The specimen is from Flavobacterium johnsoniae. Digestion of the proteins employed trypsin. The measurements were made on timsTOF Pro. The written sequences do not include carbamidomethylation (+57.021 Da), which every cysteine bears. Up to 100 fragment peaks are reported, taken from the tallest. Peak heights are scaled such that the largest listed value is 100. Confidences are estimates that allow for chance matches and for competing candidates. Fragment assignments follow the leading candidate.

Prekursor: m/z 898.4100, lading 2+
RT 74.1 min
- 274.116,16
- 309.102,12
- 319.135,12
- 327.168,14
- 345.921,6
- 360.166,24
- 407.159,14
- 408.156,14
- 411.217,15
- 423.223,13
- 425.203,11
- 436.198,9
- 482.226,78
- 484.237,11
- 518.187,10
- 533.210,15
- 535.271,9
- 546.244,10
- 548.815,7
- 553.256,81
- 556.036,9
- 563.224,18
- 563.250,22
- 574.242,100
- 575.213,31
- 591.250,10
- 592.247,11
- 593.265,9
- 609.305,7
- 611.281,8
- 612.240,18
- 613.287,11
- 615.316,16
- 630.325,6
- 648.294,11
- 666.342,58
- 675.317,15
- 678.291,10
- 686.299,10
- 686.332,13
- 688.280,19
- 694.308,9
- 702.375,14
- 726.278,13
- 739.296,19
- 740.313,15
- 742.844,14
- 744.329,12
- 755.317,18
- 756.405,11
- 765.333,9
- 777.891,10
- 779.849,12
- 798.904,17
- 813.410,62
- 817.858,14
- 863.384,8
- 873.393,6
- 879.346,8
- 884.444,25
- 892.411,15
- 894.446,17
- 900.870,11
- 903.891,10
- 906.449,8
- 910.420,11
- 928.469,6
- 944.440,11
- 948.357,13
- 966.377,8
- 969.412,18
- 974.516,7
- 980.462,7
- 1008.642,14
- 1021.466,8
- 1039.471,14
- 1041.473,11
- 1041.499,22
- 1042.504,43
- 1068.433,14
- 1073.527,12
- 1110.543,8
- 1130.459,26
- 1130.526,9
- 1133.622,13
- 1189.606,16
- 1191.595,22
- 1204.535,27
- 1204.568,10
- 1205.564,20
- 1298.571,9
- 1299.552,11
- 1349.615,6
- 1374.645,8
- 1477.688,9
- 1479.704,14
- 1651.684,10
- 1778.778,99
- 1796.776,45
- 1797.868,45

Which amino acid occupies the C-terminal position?
K, that is, lysine.

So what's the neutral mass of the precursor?
Take the m/z, subtract 1.00728, multiply what remains by 2, and you get 1794.805 Da.

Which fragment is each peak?
b3: 319.14
y3: 425.20
y4: 482.23
y5: 553.26
b5-H2O: 574.24
b5: 592.25
y6: 666.34
b6: 755.32
y7: 813.41
y8-NH3: 910.42
b8-NH3: 966.38
y9: 1041.50
b9: 1130.46
y10: 1204.57
y12: 1477.69

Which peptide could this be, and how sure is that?
FGNSWYNNFIAGYDK
How sure: very strong

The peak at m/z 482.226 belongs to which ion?
m/z: 482.226 | Ion: y4 | Description: the last 4 residues (GYDK), charge 1+

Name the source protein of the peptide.
TonB-dependent transporter Oar-like beta-barrel domain-containing protein (Fjoh_3841, A5FD66), residues 432 to 446.